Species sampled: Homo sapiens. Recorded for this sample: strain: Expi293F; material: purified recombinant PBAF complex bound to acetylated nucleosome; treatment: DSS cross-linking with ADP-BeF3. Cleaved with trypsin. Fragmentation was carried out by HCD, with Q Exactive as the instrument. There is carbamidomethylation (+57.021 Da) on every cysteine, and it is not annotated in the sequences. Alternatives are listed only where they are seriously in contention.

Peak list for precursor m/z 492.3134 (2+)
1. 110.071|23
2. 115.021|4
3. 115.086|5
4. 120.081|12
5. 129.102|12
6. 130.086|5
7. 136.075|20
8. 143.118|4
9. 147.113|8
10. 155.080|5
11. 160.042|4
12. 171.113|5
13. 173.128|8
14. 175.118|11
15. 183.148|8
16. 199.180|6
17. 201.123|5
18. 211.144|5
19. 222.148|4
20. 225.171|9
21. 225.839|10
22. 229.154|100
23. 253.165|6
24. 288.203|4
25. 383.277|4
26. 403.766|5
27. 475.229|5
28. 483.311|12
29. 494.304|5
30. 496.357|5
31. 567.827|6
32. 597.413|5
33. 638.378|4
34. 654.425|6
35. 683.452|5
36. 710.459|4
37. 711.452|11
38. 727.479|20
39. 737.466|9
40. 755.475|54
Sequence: RILLTGTPL
Posterior probability: 30%
Close rivals: RLLLTGTPI (confidence 30%); RLLLTGTPL (confidence 30%)
Mass alone cannot separate the I and L versions.
Measured neutral mass: 982.612 Da
Matched peaks for the first candidate: 229.154 y2, 383.277 b3, 496.357 b4, 597.413 b5, 654.425 b6, 755.475 b7, 211.144 y2-18, 253.165 b2-17, 737.466 b7-18, 727.479 a7, 483.311 precursor-18^2